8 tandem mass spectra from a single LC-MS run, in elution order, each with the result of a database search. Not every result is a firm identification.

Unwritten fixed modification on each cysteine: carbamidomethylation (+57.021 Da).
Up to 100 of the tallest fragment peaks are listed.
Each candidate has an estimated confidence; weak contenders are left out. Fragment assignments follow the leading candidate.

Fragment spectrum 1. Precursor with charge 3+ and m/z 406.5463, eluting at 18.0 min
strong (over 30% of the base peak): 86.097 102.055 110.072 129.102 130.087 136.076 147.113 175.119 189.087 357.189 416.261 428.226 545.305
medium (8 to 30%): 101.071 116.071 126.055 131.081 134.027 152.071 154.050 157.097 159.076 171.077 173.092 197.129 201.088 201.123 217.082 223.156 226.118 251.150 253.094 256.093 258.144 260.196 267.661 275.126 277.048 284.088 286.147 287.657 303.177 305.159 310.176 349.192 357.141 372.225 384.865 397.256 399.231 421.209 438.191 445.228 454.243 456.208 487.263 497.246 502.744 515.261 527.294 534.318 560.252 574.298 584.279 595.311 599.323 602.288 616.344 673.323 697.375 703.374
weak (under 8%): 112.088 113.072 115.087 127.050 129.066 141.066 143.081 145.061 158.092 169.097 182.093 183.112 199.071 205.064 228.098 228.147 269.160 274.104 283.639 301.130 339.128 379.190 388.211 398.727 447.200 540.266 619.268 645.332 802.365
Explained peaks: [(86.10, "imm. L/I"), (101.07, "imm. Q"), (102.06, "imm. E"), (112.09, "imm. R-NH3"), (158.09, "y1-NH3+"), (175.12, "y1+"), (228.15, "b2+"), (303.18, "y2+"), (357.19, "b3+"), (399.23, "y3-NH3+"), (416.26, "y3+"), (428.23, "b4+"), (487.26, "a5+"), (497.25, "b5-H2O+"), (515.26, "b5+"), (527.29, "y4-H2O+"), (545.31, "y4+"), (574.30, "a6+"), (584.28, "b6-H2O+"), (602.29, "b6+"), (616.34, "y5+"), (645.33, "a7+"), (673.32, "b7+"), (703.37, "y6+"), (802.37, "b8+")]
Candidate sequences:
1. RAEASSAELQR, probability 0.99
PTMs: none | Elemental formula: C48H84N18O19 | Residues the ladder does not order: R1-A2

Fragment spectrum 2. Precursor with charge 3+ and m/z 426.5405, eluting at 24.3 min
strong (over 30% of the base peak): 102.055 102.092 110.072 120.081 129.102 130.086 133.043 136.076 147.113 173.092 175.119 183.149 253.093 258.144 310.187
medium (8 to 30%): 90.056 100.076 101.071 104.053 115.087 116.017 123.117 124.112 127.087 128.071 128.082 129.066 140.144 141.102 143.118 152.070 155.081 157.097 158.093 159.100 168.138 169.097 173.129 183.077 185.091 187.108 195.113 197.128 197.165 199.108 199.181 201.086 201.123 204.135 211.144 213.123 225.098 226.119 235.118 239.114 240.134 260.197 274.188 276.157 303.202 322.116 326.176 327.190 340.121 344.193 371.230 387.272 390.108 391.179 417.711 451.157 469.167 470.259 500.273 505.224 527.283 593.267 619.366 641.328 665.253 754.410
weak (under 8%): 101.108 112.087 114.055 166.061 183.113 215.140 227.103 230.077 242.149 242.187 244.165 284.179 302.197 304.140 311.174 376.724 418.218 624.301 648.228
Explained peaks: [(101.11, "a1+"), (102.06, "imm. E"), (129.10, "y1-H2O+"), (130.09, "y1-NH3+"), (133.04, "imm. C(cam)"), (147.11, "y1+"), (242.19, "b2+"), (258.14, "y2-H2O+"), (276.16, "y2+"), (371.23, "b3+"), (391.18, "y3+"), (500.27, "b4+"), (505.22, "y4+"), (648.23, "y5-NH3+"), (665.25, "y5+")]
Candidate sequences:
1. KIEEICNDEK, probability 0.99
PTMs: only the fixed ones | Elemental formula: C52H88N14O21S | Residues the ladder does not order: K1-I2

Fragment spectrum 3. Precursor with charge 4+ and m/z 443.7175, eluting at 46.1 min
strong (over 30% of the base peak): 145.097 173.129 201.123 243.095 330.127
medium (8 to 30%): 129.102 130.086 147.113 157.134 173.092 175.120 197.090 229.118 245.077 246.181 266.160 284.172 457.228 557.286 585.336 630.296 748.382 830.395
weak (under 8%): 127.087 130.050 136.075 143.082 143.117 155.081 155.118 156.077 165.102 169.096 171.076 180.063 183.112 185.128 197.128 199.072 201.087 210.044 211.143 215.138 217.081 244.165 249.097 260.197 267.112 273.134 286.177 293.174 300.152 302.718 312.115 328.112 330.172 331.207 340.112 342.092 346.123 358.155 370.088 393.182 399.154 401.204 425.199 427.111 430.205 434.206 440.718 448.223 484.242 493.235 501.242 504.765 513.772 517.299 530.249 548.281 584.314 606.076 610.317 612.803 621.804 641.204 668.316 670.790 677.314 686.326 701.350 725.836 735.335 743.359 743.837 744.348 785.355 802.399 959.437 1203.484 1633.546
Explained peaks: [(129.10, "y1-H2O+"), (130.09, "y1-NH3+"), (145.10, "a2+"), (147.11, "y1+"), (155.08, "b2-H2O+"), (173.09, "b2+"), (266.16, "y2-H2O+"), (284.17, "y2+"), (286.18, "b3+"), (328.11, "EES-H2O internal"), (346.12, "EES internal"), (401.20, "b4+"), (430.21, "ARSD internal"), (448.22, "y8-H2O++"), (457.23, "y8++"), (504.77, "y9-H2O++"), (513.77, "y9++"), (530.25, "b5+"), (548.28, "y10-H2O++"), (557.29, "y10++"), (612.80, "y11-H2O++"), (621.80, "y11++"), (677.31, "y12-H2O++"), (686.33, "y12++"), (735.34, "y13-NH3++"), (743.84, "y13++")]
Candidate sequences:
1. TALDEESIARSDAEHK, probability 0.99
PTMs: none | Elemental formula: C72H118N22O30 | Residues the ladder does not order: T1-A2, A9-E14

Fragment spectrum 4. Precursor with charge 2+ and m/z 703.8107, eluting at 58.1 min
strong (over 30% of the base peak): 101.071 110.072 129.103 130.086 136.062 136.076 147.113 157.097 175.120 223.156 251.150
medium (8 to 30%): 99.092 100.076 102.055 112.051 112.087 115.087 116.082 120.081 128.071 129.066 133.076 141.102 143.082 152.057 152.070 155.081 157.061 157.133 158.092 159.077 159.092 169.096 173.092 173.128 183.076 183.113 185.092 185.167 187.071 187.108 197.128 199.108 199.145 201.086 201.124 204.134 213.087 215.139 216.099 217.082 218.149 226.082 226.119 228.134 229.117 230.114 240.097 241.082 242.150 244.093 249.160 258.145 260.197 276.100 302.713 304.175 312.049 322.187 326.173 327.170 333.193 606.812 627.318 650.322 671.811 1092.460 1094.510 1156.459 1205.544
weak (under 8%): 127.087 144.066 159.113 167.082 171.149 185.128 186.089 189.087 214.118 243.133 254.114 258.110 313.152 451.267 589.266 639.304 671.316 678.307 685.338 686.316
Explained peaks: [(102.06, "imm. E"), (110.07, "imm. H"), (129.10, "y1-H2O+"), (130.09, "y1-NH3+"), (147.11, "y1+"), (159.09, "imm. W"), (223.16, "a2+"), (251.15, "b2+"), (304.18, "b3-H2O+"), (322.19, "b3+"), (333.19, "y2+"), (671.81, "prec-CH4SO++"), (678.31, "y5+"), (1092.46, "y9-CH4SO+"), (1156.46, "y9+"), (1205.54, "y10-CH4SO+")]
Candidate sequences:
1. HLAM[Oxidation]EMSEEWK, probability 0.60
2. HLAMEM[Oxidation]SEEWK, probability 0.35

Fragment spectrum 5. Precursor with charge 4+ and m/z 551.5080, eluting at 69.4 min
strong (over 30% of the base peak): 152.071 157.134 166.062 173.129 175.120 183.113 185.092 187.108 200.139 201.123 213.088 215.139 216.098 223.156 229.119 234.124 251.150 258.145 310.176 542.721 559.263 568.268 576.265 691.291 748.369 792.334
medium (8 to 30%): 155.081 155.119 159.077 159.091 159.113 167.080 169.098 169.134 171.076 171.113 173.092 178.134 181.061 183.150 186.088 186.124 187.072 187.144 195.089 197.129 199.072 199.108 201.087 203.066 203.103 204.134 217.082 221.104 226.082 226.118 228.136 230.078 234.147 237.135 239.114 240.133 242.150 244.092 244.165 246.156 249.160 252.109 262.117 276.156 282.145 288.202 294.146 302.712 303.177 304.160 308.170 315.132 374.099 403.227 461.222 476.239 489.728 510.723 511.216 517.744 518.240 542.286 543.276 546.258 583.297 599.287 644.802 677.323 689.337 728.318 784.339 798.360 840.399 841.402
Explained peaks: [(223.16, "a2+"), (251.15, "b2+"), (252.11, "HGG internal"), (258.15, "y2-H2O+"), (262.12, "GGF internal"), (276.16, "y2+"), (308.17, "b3+"), (315.13, "NAE internal"), (517.74, "b10++"), (559.26, "b11-H2O++"), (568.27, "b11++"), (576.27, "y5+"), (644.80, "y11-H2O++"), (691.29, "y6+"), (792.33, "y7+"), (798.36, "b8+")]
Candidate sequences:
1. IHGGFGNDVHTIYTDDNAEK, probability 0.90
PTMs: none | Elemental formula: C95H139N27O34 | Residues the ladder does not order: I1-H2, G4-D8, V9-H10, I12-Y13, D16-A18, E19-K20

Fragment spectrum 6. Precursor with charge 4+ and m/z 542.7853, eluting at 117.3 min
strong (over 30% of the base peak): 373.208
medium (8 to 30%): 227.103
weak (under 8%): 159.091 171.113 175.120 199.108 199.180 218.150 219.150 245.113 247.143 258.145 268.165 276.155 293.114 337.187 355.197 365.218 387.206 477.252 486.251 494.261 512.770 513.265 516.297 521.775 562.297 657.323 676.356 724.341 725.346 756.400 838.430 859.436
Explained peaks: [(218.15, "y2+"), (365.22, "y3+"), (387.21, "b7++"), (477.25, "b9-H2O++"), (486.25, "b9++"), (494.26, "y4+"), (512.77, "b10-H2O++"), (513.27, "b10-NH3++"), (521.78, "b10++"), (657.32, "y5+"), (676.36, "b6+"), (756.40, "y6+")]
Candidate sequences:
1. GHRVPEPPTAIEQVYEFAK, probability 0.90
PTMs: none | Elemental formula: C99H150N26O29 | Residues the ladder does not order: G1-E6, P8-T9, I11-Q13, A18-K19

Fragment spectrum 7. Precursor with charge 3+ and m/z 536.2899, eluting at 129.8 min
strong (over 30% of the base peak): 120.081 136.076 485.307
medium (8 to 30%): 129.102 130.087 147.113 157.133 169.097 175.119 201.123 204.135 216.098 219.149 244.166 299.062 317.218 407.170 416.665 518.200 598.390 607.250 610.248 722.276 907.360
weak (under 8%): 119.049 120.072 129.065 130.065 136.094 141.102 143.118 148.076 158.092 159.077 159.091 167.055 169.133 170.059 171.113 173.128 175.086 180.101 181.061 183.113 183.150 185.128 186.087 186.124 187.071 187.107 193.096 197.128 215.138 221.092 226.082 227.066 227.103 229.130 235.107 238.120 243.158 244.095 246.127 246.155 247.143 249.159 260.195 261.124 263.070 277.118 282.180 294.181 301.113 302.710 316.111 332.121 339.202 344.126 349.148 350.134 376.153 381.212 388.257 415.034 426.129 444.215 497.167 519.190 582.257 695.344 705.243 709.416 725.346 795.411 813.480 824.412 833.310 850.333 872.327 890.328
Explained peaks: [(129.10, "y1-H2O+"), (130.09, "y1-NH3+"), (136.08, "imm. Y"), (147.11, "y1+"), (186.12, "y2-H2O+"), (187.11, "y2-NH3+"), (197.13, "b2-CH4SO+"), (204.14, "y2+"), (243.16, "y5++"), (261.12, "b2+"), (282.18, "IPA internal"), (317.22, "y3+"), (339.20, "QIP internal"), (350.13, "DYA internal"), (376.15, "b3+"), (388.26, "y4+"), (485.31, "y5+"), (497.17, "M[Oxidation]DYA internal"), (582.26, "a5+"), (598.39, "y6+"), (610.25, "b5+"), (709.42, "y7-NH3+"), (813.48, "y8+")]
Candidate sequences:
1. LM[Oxidation]DYAIASQIPALGK, probability 0.99
PTMs: oxidation on M2 | Elemental formula: C72H119N17O22S | Residues the ladder does not order: L1-M2, Y4-A5, I6-A7, S8-Q9

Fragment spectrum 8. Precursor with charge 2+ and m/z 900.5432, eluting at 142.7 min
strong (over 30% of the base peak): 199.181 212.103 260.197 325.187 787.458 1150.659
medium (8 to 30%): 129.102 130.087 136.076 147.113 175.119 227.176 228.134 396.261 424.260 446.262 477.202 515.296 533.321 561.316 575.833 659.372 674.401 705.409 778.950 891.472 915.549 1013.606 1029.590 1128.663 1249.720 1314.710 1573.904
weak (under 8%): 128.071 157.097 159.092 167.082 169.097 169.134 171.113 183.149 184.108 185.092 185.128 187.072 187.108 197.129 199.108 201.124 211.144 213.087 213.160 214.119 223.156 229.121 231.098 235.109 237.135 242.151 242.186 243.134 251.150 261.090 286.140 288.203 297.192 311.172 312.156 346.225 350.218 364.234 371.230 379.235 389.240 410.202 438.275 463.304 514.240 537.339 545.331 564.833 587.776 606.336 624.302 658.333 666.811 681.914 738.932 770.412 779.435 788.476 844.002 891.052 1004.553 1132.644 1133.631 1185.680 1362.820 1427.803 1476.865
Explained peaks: [(129.10, "y1-H2O+"), (130.09, "y1-NH3+"), (147.11, "y1+"), (157.10, "VG internal"), (183.15, "IP-CO internal"), (184.11, "PN-CO internal"), (187.07, "GE internal"), (199.18, "a2+"), (211.14, "IP internal"), (212.10, "PN internal"), (213.16, "LV internal"), (214.12, "NV internal"), (223.16, "HI-CO internal"), (227.18, "b2+"), (228.13, "NL internal"), (237.14, "VH internal"), (242.15, "LQ internal"), (242.19, "y2-H2O+"), (243.13, "EL internal"), (251.15, "HI internal"), (260.20, "y2+"), (286.14, "VGE internal"), (325.19, "IPN internal"), (350.22, "LVH internal"), (364.23, "HIL internal"), (371.23, "y3-H2O+"), (389.24, "y3+"), (424.26, "PNLV internal"), (438.28, "b4+"), (446.26, "y4+"), (463.30, "LVHI internal"), (545.33, "y5+"), (561.32, "PNLVH internal"), (575.83, "y10++"), (659.37, "y6+"), (674.40, "PNLVHI internal"), (681.91, "y12++"), (738.93, "y13++"), (770.41, "y7-NH3+"), (778.95, "y14-NH3++"), (787.46, "y14++"), (844.00, "y15++"), (1013.61, "y9+"), (1132.64, "y10-H2O+"), (1133.63, "y10-NH3+"), (1150.66, "y10+"), (1249.72, "y11+"), (1362.82, "y12+"), (1476.87, "y13+"), (1573.90, "y14+")]
Candidate sequences:
1. LIPNLVHILQNVGELK, probability 0.99
PTMs: none | Elemental formula: C83H142N22O22 | Residues the ladder does not order: I8-Q10

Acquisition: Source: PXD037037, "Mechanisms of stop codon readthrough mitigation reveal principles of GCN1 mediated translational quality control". Species listed for the study: Caenorhabditis elegans and Homo sapiens. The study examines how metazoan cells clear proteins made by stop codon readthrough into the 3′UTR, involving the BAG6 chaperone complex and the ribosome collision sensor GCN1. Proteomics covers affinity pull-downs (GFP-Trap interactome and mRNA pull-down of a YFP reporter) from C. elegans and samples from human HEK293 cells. The digesting enzyme was trypsin. Instrument: Q Exactive HF; fragmentation: HCD.